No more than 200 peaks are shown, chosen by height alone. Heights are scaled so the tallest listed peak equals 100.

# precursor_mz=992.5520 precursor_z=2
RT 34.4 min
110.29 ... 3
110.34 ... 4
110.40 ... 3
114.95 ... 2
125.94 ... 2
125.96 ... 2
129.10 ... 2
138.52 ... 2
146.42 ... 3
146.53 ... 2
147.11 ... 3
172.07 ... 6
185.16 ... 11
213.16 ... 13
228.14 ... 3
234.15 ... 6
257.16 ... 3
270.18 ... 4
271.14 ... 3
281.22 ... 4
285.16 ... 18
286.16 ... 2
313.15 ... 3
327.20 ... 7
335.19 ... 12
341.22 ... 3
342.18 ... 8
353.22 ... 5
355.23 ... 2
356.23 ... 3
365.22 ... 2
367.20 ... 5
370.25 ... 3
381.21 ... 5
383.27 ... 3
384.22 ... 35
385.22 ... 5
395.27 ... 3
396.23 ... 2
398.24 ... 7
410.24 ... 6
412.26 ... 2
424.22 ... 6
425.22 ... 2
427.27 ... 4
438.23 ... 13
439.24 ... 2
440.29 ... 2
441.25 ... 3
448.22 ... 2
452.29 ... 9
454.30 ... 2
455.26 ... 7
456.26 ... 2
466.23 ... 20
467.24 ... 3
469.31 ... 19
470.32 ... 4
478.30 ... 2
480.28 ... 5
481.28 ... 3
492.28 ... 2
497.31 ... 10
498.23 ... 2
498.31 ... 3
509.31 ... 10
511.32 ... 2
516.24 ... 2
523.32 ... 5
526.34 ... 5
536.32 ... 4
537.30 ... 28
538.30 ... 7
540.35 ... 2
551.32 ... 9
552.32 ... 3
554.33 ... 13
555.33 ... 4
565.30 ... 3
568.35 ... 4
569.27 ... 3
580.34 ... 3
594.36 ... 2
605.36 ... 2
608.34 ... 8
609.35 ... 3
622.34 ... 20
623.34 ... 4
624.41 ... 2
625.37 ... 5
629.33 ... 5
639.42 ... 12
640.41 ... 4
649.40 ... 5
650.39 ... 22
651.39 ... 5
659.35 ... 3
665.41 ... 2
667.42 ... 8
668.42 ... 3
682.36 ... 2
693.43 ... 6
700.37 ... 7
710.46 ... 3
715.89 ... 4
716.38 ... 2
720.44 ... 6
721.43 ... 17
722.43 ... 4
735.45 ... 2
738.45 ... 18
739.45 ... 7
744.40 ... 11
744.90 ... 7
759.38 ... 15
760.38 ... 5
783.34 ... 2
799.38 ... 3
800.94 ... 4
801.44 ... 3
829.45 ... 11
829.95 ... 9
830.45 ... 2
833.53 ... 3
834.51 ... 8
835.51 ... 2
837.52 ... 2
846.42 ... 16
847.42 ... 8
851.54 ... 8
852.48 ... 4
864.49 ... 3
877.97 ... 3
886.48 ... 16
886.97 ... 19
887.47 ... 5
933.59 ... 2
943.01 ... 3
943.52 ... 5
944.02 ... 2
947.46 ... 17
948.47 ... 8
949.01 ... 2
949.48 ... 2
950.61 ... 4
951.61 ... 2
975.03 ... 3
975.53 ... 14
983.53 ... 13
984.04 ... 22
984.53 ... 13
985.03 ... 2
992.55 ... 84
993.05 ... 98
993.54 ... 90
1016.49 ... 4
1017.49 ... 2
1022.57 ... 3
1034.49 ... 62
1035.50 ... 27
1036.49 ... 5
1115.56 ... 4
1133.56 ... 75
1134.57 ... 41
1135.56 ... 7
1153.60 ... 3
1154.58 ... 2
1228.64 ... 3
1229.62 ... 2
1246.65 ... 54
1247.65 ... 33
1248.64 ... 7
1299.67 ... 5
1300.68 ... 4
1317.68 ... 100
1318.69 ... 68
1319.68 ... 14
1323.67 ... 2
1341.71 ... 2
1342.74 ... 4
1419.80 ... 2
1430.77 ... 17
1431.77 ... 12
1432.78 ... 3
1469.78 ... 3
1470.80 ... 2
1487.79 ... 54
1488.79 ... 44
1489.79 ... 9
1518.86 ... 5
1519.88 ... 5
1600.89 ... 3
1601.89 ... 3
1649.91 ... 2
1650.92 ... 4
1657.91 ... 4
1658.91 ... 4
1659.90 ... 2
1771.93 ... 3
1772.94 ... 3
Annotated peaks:
147.11 → y1 +K
234.15 → y2 +S
335.19 → y3 +T
466.23 → y4 +M
565.30 → y5 +V
759.38 → y7 +HG
846.42 → y8 +S
947.46 → y9 +T
1034.49 → y10 +S
1133.56 → y11 +V
1246.65 → y12 +I
1317.68 → y13 +A
659.35 → y13^2
1430.77 → y14 +I
715.89 → y14^2
1487.79 → y15 +G
744.40 → y15^2
1600.89 → y16 +L
800.94 → y16^2
1657.91 → y17 +G
829.45 → y17^2
1771.93 → y18 +N
886.48 → y18^2
943.01 → y19^2 +L
213.16 → b2 +VL
327.20 → b3 +N
384.22 → b4 +G
497.31 → b5 +L
554.33 → b6 +G
667.42 → b7 +I
738.45 → b8 +A
851.54 → b9 +I
950.61 → b10 +V
1419.80 → b15
1518.86 → b16 +V
1649.91 → b17 +M
129.10 → y1-H2O
448.22 → y4-H2O
1016.49 → y10-H2O
1115.56 → y11-H2O
1228.64 → y12-H2O
1229.62 → y12-NH3
1299.67 → y13-H2O
1469.78 → y15-H2O
877.97 → y18-NH3^2
367.20 → b4-NH3
480.28 → b5-NH3
536.32 → b6-H2O
537.30 → b6-NH3
649.40 → b7-H2O
650.39 → b7-NH3
720.44 → b8-H2O
721.43 → b8-NH3
833.53 → b9-H2O
834.51 → b9-NH3
933.59 → b10-NH3
185.16 → a2
356.23 → a4
469.31 → a5
639.42 → a7
710.46 → a8
983.53 → precursor-H2O^2
984.04 → precursor-NH3^2
992.55 → precursor^2
172.07 → int. NG
228.14 → int. LN
285.16 → int. LNG
341.22 → int. GLGI
342.18 → int. NGLG
355.23 → int. LGIA
398.24 → int. LNGL
286.16 → int. LNG iso1
385.22 → b4 iso1
467.24 → y4 iso1
470.32 → a5 iso1
481.28 → b5-NH3 iso1
498.31 → b5 iso1
538.30 → b6-NH3 iso1
555.33 → b6 iso1
651.39 → b7-NH3 iso1
668.42 → b7 iso1
716.38 → y14^2 iso1
722.43 → b8-NH3 iso1
739.45 → b8 iso1
744.90 → y15^2 iso1
760.38 → y7 iso1
801.44 → y16^2 iso1
829.95 → y17^2 iso1
830.45 → y17^2 iso2
835.51 → b9-NH3 iso1
847.42 → y8 iso1
886.97 → y18^2 iso1
887.47 → y18^2 iso2
943.52 → y19^2 iso1
944.02 → y19^2 iso2
948.47 → y9 iso1
949.48 → y9 iso2
951.61 → b10 iso1
993.05 → precursor^2 iso1
993.54 → precursor^2 iso2
1017.49 → y10-H2O iso1
1035.50 → y10 iso1
1134.57 → y11 iso1
1247.65 → y12 iso1
1248.64 → y12 iso2
1300.68 → y13-H2O iso1
1318.69 → y13 iso1
1319.68 → y13 iso2
1431.77 → y14 iso1
1432.78 → y14 iso2
1488.79 → y15 iso1
1489.79 → y15 iso2
1601.89 → y16 iso1
1650.92 → b17 iso1
1658.91 → y17 iso1
1659.90 → y17 iso2
1772.94 → y18 iso1
Peptide call: VLNGLGIAIVSTSHGVMTSK
Probability correct: 99%
Alternative assignments: none
Mods: none; Molecular formula: C86H150N24O27S; Precursor error: +3.6 ppm; Matched intensity: 83%; Bond coverage: 18 of 19; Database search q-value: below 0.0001; Taxon: Cellulophaga lytica; Neutral mass: 1983.089 Da; Residues the ladder does not order: H14-G15

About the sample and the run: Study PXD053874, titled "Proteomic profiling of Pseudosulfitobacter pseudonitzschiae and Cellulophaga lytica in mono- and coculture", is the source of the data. Organisms in this study: Cellulophaga lytica and Pseudosulfitobacter pseudonitzschiae. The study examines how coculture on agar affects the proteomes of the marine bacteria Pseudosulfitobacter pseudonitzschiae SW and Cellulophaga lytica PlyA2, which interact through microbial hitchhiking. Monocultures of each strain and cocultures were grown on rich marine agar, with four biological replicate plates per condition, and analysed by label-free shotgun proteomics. Recorded for this sample: material: cells from agar colonies; medium: RMAR agar (1.2% agar). The enzyme used for digestion was trypsin. For these measurements the instrument was Orbitrap Exploris 480 and fragmentation was done by HCD.